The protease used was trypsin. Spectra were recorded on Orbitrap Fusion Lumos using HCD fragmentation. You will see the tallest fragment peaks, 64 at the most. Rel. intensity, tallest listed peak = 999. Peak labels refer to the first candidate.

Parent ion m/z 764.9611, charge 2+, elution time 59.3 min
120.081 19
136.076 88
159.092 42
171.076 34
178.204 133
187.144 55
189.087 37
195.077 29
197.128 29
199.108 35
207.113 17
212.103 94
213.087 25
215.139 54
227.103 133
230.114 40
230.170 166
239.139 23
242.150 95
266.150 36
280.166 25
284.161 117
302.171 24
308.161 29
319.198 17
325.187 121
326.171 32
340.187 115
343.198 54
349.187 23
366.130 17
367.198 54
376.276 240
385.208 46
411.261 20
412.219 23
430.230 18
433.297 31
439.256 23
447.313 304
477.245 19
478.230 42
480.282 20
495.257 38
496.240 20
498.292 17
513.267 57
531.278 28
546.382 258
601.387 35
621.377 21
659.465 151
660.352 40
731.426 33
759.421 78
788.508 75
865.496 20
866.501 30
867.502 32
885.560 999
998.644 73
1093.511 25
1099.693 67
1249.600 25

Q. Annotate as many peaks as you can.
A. y1 (376.276); y2 (447.313); y3 (546.382); y4 (659.465); y5 (788.508); y6 (885.560); y7 (998.644); y8 (1099.693); b2 (189.087); b3 (302.171); b4 (430.230); b5 (531.278); b2-H2O (171.076); b3-H2O (284.161); b4-H2O (412.219); b5-H2O (513.267); TL-CO internal (187.144); TL-H2O internal (197.128); PE-CO internal (199.108); QT-H2O internal (212.103); TL internal (215.139); PE internal (227.103); QT internal (230.114); LQ internal (242.150); TLQ-H2O internal (325.187); LPE internal (340.187); TLQ internal (343.198); PEIV internal (439.256); intact tag (230.170)

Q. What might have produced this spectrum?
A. STLQTLPEIVAK(+229.16)
Conf.: 99%

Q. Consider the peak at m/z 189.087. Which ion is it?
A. The ion observed at m/z 189.087 is b2. It represents the first 2 residues (ST), charge 1+.